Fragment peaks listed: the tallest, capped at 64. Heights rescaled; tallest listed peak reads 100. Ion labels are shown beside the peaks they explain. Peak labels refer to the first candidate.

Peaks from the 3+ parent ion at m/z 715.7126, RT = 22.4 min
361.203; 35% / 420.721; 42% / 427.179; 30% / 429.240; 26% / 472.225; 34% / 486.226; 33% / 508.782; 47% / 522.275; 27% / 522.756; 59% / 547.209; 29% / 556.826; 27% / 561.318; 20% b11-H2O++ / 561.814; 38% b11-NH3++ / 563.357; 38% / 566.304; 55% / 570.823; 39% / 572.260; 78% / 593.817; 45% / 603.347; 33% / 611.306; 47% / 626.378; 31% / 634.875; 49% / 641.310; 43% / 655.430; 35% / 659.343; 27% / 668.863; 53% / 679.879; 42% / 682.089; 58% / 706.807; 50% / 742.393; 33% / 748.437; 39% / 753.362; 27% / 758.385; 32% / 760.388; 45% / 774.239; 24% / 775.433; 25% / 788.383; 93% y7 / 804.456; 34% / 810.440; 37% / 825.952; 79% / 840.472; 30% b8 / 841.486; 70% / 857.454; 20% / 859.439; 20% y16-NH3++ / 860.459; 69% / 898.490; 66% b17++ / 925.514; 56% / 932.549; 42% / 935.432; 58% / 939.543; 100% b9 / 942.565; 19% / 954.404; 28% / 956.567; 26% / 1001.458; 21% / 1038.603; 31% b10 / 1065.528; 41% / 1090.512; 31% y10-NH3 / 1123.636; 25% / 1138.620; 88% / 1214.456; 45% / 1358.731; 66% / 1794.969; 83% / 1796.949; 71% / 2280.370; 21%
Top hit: (+26)-TGIIKPGM(ox)VVTFAPQNVTTE, 0.25
Measured neutral mass: 2144.116 Da

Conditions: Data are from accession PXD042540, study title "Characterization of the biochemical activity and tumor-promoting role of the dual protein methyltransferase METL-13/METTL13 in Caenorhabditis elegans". Taxonomy: Caenorhabditis elegans. Proteins were subjected to digestion with Glu-C.